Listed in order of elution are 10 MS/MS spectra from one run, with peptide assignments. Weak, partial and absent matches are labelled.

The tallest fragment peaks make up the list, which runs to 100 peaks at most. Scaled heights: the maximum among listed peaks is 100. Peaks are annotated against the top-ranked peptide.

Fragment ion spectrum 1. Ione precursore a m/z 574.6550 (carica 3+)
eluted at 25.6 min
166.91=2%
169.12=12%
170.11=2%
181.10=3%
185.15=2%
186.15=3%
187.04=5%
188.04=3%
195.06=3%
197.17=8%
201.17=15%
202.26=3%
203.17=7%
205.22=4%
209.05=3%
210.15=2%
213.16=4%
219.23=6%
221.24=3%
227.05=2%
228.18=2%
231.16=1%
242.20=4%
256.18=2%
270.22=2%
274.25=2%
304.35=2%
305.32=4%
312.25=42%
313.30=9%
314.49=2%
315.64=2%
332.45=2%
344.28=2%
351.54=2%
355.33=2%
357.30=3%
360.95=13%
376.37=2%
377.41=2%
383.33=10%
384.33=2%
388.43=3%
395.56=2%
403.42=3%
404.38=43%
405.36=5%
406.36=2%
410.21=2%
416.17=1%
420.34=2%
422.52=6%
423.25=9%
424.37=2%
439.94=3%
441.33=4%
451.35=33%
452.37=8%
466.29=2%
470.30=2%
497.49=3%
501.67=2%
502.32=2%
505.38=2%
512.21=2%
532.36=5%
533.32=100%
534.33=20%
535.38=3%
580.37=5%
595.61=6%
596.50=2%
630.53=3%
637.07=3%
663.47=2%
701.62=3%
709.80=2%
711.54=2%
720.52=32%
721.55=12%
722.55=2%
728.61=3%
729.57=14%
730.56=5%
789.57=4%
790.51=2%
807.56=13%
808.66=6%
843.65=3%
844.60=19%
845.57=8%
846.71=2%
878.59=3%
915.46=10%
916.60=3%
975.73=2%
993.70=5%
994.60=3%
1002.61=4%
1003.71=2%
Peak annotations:
ion	m/z
y4^2+	360.95
a1	376.37
b1 or y5^2+	404.38
y6^2+	439.94
y1	451.35
y1 isotope	452.37
y7^2+	497.49
b2	533.32
b2 isotope	534.33
y2	580.37
b3	630.53
b4-H2O	711.54
y4	720.52
y4 isotope	721.55
b4	729.57
b4 isotope	730.56
y5-H2O	789.57
y5-H2O isotope	790.51
y5	807.56
y5 isotope	808.66
b5	844.60
b5 isotope	845.57
y6	878.59
b6	915.46
b6 isotope	916.60
y7	993.70
y7 isotope	994.60
b7	1002.61
b7 isotope	1003.71
Candidate peptides:
  (+304.21)-VEPVDASGT(-18.01)EK(+304.21) - highly likely
Chemical formula: C61[13C]14H124N18[15N]2O25
Neutral mass: 1720.943 Da
Order taken from the database: V1-E2, G8-T9

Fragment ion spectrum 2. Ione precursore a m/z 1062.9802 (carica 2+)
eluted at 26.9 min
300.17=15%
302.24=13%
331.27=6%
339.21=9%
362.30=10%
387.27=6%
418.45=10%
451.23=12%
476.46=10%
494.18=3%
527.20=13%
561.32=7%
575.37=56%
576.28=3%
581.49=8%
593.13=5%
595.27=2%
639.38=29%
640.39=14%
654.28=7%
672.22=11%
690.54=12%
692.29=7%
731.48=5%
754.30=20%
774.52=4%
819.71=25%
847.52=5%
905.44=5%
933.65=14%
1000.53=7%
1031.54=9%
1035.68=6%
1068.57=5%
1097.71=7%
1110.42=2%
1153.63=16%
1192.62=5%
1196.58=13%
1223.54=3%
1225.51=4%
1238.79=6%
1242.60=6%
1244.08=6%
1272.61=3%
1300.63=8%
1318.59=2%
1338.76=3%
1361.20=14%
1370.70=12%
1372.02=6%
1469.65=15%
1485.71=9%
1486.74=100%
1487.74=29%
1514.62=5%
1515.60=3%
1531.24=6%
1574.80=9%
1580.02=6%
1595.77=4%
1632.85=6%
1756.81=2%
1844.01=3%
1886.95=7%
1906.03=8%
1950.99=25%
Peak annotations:
ion	m/z
b1	362.30
y3	451.23
b2	476.46
y5	639.38
y5 isotope	640.39
y6	754.30
b6	819.71
a7	905.44
b7	933.65
a8	1068.57
b9	1153.63
y10	1192.62
a10	1272.61
b10	1300.63
b12-NH3	1469.65
b12	1486.74
b12 isotope	1487.74
y15-NH3	1632.85
b16	1950.99
Candidate peptides:
  (+304.21)-GNAGQSNYGFAN(+0.98)STM(+15.99)ER - about even
Neutral mass: 2123.946 Da

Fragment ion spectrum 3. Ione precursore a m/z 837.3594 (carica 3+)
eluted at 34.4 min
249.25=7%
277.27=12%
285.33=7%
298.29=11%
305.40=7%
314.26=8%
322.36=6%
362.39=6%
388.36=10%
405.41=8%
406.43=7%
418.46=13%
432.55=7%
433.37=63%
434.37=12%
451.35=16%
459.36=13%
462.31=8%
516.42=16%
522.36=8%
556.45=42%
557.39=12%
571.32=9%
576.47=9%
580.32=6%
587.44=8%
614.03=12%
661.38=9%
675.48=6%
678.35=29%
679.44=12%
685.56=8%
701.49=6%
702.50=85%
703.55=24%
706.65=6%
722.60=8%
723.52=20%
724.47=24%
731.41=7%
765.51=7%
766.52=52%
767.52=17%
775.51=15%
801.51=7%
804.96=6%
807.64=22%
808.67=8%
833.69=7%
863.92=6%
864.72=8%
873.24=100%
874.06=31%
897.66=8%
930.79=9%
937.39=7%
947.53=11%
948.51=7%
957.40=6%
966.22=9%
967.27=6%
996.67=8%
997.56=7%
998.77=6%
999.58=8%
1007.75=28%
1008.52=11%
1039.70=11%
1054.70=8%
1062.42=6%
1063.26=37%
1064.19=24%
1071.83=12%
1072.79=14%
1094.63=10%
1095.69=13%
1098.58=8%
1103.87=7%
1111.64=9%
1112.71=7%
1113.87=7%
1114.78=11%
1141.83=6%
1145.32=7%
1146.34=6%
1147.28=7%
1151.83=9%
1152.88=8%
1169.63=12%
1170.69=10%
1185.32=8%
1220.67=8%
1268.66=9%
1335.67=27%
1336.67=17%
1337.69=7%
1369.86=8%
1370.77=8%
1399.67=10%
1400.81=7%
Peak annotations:
ion	m/z
y2-NH3	314.26
a1	405.41
y6^2+	418.46
b1	433.37
b1 isotope	434.37
y3	459.36
y8^2+	556.45
y4-NH3	571.32
b2	580.32
y9^2+	614.03
y10^2+	678.35
y5-NH3	731.41
b4	766.52
b4 isotope	767.52
y14^2+	873.24
y15^2+	930.79
y7-NH3	947.53
y7-NH3 isotope	948.51
y16^2+	966.22
y17^2+	1039.70
y8-NH3	1094.63
b7	1098.58
y8	1111.64
y8 isotope	1112.71
b10	1399.67
b10 isotope	1400.81
Candidate peptides:
  (+304.21)-QM(+15.99)ADGGW(+31.99)GEDFESC(+57.02)EQRR - highly likely
Chemical formula: C94[13C]7H152N31[15N]O39S2
Neutral mass: 2509.056 Da
Order taken from the database: G5-W7, F11-E12, S13-E15, Q16-R18

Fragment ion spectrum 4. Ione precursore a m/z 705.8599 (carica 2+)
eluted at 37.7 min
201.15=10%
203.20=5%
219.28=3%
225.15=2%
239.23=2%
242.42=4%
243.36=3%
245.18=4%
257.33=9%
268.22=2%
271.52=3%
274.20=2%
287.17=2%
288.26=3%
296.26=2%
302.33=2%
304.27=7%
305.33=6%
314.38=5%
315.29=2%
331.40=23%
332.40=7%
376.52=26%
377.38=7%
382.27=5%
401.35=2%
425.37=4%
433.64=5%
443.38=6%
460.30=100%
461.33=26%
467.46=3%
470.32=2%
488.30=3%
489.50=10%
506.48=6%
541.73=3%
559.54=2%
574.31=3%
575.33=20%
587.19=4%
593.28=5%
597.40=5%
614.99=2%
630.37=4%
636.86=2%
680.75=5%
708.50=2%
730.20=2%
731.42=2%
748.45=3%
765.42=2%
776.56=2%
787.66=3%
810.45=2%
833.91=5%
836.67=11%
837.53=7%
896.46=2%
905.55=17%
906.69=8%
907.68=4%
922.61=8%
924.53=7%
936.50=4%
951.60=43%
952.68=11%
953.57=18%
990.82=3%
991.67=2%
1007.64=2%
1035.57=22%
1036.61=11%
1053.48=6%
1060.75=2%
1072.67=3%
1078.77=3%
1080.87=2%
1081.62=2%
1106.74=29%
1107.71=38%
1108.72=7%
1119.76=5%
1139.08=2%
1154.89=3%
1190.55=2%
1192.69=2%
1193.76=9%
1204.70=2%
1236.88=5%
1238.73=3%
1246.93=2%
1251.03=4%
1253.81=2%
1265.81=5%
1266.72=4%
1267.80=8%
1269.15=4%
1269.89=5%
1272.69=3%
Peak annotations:
ion	m/z
y2-NH3	257.33
y3-NH3	314.38
y3	331.40
b1	376.52
b1 isotope	377.38
y4-NH3	443.38
y4	460.30
y4 isotope	461.33
b2	489.50
y5	575.33
b4	836.67
b4 isotope	837.53
y7-NH3	905.55
y7-NH3 isotope	906.69
y7	922.61
b5	951.60
b5 isotope	952.68
y8	1035.57
y8 isotope	1036.61
b7-H2O	1119.76
b8	1236.88
Candidate peptides:
  (+304.21)-ALW(+31.99)EDEGVR - highly likely
Chemical formula: C54[13C]7H95N16[15N]O21
Neutral mass: 1409.705 Da
Order taken from the database: W3-E4, G7-V8

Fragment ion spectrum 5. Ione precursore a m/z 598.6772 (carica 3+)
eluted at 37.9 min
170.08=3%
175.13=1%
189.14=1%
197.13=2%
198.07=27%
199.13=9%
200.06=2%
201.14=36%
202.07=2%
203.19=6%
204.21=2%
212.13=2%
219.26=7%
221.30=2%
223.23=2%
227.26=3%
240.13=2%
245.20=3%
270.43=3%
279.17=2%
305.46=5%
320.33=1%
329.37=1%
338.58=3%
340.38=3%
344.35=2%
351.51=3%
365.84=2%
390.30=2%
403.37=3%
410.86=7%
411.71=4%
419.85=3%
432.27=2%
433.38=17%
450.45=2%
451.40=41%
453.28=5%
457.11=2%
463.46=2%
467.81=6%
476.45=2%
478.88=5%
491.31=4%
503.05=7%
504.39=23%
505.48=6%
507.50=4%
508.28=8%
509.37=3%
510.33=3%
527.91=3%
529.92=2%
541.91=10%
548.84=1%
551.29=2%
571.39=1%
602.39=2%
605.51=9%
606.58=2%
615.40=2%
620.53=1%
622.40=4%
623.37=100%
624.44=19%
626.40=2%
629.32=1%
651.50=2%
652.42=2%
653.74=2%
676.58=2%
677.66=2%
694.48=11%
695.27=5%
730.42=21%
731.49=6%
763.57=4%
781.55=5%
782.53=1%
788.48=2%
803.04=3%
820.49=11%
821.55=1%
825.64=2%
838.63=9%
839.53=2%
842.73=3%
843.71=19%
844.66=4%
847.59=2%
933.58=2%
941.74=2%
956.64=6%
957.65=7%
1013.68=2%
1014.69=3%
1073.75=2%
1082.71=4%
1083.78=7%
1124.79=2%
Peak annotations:
ion	m/z
y6^2+	419.85
b1	433.38
y1	451.40
b6^2+	478.88
b2	504.39
b2 isotope	505.48
b7^2+	507.50
b8-H2O^2+	541.91
y3-H2O	605.51
y3-H2O isotope	606.58
y3	623.37
y3 isotope	624.44
y4	694.48
b4	730.42
b4 isotope	731.49
y5-H2O	763.57
y5	781.55
y5 isotope	782.53
y6-H2O	820.49
y6-H2O isotope	821.55
y6	838.63
y6 isotope	839.53
b5	843.71
b5 isotope	844.66
b6	956.64
b7	1013.68
b8-H2O	1082.71
Candidate peptides:
  (+304.21)-QAPEILGSAN(+0.98)GK(+304.21) - highly likely
Chemical formula: C64[13C]14H132N20[15N]2O25
Neutral mass: 1793.010 Da
Order taken from the database: P3-E4, N10-G11

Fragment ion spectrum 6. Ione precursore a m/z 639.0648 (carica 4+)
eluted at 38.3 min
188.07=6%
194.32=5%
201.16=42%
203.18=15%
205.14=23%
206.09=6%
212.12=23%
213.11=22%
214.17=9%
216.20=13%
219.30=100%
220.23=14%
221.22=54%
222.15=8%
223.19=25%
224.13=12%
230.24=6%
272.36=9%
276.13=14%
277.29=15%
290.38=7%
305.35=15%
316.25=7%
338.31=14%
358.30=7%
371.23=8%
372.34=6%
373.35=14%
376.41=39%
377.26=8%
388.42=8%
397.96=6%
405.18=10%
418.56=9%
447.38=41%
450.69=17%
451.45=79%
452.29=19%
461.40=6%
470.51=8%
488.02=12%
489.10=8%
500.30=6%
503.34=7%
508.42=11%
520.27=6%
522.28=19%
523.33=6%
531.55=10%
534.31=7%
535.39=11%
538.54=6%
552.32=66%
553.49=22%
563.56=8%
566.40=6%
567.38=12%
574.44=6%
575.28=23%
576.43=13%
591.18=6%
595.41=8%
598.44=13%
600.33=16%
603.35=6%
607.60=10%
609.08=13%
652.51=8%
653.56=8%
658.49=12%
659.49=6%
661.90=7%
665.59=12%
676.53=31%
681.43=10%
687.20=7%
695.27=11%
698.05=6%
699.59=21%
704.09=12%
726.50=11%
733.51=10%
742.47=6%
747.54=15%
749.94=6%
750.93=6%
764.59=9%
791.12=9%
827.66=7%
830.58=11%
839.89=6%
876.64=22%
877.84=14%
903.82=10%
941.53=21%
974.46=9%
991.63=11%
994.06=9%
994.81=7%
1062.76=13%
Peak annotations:
ion	m/z
y3^2+	358.30
b1	376.41
b1 isotope	377.26
b2	447.38
y1	451.45
y1 isotope	452.29
y2-NH3	535.39
y2	552.32
y2 isotope	553.49
y7^2+	609.08
b4-H2O	658.49
b4	676.53
b5	747.54
b6	876.64
b7	991.63
Candidate peptides:
  (+304.21)-AAQTAEDAM(+15.99)QIMEQM(+31.99)TK(+304.21) - about even
  (+304.21)-AAQTAEDAM(+15.99)QIM(+31.99)EQMTK(+304.21) - less likely
  (+304.21)-AAQTAEDAMQIM(+15.99)EQM(+31.99)TK(+304.21) - less likely
Neutral mass: 2552.230 Da

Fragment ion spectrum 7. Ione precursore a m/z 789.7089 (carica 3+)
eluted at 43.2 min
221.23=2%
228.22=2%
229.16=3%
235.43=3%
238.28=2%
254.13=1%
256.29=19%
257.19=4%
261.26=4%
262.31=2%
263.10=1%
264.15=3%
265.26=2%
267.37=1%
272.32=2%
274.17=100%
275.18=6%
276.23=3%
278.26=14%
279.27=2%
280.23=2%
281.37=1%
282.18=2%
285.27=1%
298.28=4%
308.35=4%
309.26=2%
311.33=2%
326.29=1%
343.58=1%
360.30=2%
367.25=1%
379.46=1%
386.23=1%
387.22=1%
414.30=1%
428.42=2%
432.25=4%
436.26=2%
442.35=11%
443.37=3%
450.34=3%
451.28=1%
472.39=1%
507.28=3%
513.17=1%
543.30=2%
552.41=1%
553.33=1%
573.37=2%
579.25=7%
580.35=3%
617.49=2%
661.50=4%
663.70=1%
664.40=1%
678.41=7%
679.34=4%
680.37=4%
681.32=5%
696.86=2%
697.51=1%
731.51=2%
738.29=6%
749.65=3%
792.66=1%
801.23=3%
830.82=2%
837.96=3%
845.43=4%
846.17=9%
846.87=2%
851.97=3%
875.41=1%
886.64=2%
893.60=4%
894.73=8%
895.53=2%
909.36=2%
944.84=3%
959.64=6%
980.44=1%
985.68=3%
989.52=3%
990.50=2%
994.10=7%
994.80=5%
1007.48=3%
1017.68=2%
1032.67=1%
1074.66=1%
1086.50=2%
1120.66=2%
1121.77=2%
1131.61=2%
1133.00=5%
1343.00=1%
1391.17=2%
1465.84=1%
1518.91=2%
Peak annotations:
ion	m/z
y3-H2O	272.32
y4-H2O	432.25
b1	442.35
b1 isotope	443.37
y4	450.34
y5	579.25
y5 isotope	580.35
y6	678.41
y6 isotope	679.34
y9	893.60
b15^2+	959.64
y10	1007.48
y11	1120.66
y11 isotope	1121.77
Candidate peptides:
  (+304.21)-HPHDIIDDINSGAVEC(+57.02)P(+15.99)AS - more likely than not
Neutral mass: 2366.105 Da

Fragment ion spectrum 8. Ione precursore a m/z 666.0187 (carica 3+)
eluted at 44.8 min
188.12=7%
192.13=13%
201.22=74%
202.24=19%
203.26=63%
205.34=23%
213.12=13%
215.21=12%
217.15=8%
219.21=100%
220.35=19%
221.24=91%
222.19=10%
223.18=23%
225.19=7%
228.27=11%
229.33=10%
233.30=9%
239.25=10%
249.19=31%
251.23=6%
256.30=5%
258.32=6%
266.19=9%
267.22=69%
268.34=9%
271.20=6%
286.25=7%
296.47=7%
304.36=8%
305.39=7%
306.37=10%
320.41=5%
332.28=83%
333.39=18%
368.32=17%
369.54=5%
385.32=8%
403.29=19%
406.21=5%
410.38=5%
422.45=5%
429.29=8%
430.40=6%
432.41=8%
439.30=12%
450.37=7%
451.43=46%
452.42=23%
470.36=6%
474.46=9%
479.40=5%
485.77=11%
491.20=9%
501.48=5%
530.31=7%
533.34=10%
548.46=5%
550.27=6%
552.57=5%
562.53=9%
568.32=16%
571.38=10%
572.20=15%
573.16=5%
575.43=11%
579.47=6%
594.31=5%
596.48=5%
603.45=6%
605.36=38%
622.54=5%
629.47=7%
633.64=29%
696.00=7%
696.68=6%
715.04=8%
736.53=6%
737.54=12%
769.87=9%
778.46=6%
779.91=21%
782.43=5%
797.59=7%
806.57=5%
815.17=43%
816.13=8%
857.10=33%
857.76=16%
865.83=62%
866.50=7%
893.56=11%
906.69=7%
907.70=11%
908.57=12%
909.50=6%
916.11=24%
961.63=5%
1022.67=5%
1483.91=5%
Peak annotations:
ion	m/z
y2-H2O	249.19
y2	267.22
y3	368.32
y4	439.30
b3^2+	491.20
y5-H2O	550.27
y5	568.32
b6^2+	633.64
b7^2+	715.04
b1	737.54
b8^2+	779.91
b9^2+	815.17
b10^2+	865.83
b11^2+	916.11
Candidate peptides:
  (+304.21)-K(+304.21)NEVADYEATTF - almost certain
Chemical formula: C75[13C]14H138N20[15N]2O29
Neutral mass: 1995.034 Da
Order taken from the database: N2-E3, V4-D6

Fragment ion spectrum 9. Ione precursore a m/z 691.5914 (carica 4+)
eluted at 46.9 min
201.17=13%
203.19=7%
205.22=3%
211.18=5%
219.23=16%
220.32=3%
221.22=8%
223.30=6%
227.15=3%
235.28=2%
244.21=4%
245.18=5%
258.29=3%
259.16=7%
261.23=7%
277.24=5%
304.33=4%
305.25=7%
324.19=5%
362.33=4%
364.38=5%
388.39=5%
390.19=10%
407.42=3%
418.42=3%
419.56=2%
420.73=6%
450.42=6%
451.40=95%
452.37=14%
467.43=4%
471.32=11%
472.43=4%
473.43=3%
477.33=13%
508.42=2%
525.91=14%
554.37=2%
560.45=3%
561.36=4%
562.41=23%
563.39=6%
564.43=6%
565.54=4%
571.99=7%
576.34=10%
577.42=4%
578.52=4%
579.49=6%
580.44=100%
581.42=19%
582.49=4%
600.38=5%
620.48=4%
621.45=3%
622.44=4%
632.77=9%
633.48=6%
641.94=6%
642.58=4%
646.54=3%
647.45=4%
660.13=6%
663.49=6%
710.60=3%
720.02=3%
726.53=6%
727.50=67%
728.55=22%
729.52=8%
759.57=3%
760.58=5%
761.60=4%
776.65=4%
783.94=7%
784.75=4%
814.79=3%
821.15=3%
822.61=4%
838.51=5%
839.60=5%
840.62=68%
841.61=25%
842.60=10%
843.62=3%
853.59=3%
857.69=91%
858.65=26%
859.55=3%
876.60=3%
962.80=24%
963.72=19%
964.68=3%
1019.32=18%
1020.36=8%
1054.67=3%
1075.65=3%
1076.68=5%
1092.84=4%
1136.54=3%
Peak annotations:
ion	m/z
b1	362.33
y1	451.40
y1 isotope	452.37
b2	477.33
y6^2+	525.91
y2-H2O	562.41
b3 or y11^3+	576.34
y2	580.44
y2 isotope	581.42
y3	727.50
y3 isotope	728.55
y4	840.62
y4 isotope	841.61
b12^2+	857.69
b14^2+ or y13-H2O^2+	962.80
b15^2+	1019.32
Candidate peptides:
  (+304.21)-GDVDMSEVEHFM(+31.99)PILM(+15.99)EK(+304.21) - about even
  (+304.21)-GDVDM(+31.99)SEVEHFMPILM(+15.99)EK(+304.21) - less likely
Neutral mass: 2762.336 Da

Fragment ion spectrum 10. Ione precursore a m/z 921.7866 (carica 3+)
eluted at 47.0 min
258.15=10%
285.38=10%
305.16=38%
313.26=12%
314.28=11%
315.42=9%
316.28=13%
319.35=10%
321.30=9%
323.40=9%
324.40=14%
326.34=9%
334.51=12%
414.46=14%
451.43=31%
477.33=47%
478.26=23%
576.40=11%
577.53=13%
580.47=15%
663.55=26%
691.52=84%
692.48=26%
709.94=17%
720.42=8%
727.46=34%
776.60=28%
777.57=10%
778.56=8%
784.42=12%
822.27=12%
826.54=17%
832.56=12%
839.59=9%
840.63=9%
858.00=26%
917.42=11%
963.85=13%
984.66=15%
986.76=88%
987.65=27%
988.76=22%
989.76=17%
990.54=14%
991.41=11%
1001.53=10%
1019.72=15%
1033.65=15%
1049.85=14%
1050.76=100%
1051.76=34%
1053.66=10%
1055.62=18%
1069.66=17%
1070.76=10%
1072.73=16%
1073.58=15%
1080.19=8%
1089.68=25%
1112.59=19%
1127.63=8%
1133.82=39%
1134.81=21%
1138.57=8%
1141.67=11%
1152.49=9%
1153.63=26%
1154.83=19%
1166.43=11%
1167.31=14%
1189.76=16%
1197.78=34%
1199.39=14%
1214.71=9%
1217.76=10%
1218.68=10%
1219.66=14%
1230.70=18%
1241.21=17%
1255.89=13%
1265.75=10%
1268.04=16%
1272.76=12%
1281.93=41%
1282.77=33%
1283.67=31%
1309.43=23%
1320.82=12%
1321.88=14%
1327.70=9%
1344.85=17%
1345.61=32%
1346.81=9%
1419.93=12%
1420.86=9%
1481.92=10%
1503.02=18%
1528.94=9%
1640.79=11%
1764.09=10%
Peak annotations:
ion	m/z
y1	451.43
b2	477.33
b3	576.40
y2	580.47
b4	691.52
b4 isotope	692.48
y4-NH3	839.59
b12-H2O^2+	840.63
y13^2+	963.85
b8	1153.63
y7	1197.78
y8	1344.85
y9	1481.92
Candidate peptides:
  (+304.21)-GDVDM(+15.99)SEVEHFMPILM(+31.99)EK(+304.21) - more likely than not
  (+304.21)-GDVDM(+15.99)SEVEHFM(+31.99)PILMEK(+304.21) - less likely
Neutral mass: 2762.338 Da

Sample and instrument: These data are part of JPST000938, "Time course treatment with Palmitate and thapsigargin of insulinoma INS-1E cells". The sample was taken from Rattus rattus. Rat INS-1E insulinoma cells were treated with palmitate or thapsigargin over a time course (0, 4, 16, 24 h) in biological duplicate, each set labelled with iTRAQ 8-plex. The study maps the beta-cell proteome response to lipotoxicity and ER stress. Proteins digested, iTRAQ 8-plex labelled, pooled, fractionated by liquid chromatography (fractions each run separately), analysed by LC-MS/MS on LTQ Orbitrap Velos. Recorded for this sample: material: INS-1E insulinoma cells; strain: INS-1E. Cleavage enzyme: trypsin. The measurements used LTQ Orbitrap Velos as the mass spectrometer and CID for fragmentation. The fragment scans are low resolution (about ±0.5 m/z).